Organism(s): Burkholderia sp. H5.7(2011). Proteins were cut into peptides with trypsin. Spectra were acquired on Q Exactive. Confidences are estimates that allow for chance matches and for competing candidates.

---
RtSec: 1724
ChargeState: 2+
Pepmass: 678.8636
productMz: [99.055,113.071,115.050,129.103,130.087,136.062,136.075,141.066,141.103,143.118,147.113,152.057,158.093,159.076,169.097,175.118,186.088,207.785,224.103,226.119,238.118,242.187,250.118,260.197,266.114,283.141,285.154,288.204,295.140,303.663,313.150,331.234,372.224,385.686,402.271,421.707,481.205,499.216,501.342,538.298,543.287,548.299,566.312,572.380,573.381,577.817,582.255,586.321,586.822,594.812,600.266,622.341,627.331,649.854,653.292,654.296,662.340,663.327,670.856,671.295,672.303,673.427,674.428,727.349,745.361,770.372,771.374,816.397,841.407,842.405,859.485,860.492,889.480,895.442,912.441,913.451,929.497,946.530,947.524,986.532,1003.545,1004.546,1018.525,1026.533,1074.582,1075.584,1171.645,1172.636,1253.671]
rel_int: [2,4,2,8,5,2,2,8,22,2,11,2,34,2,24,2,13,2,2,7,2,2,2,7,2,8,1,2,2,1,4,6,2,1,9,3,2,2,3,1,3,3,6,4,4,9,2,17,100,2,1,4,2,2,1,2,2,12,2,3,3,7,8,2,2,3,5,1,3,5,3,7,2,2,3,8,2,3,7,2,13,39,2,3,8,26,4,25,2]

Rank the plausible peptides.
* NAPAGSE[+57.0215]TAVAALK (prob. 90%)

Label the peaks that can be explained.
y(1) = 147.113, y(2) = 260.197, y(3) = 331.234, y(4) = 402.271, y(5) = 501.342, y(6) = 572.380, y(7) = 673.427, y(8) = 859.485, y(9) = 946.530, y(10) = 1003.545, y(11) = 1074.582, y(12) = 1171.645, y(12)^2+ = 586.321, b(2) = 186.088, b(3) = 283.141, y(1)-H2O = 129.103, y(1)-NH3 = 130.087, y(2)-H2O = 242.187, y(9)-NH3 = 929.497, b(3)-NH3 = 266.114, b(6)-NH3 = 481.205, a(2) = 158.093, internal PAG = 226.119, internal PAGS = 313.150, internal PAGSE[+57.0215] = 499.216, internal PAGSE[+57.0215]T = 600.266

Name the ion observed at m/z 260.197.
The ion y(2) gives the peak at m/z 260.197; it corresponds to the last 2 residues (LK), charge 1+.

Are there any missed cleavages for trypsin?
No.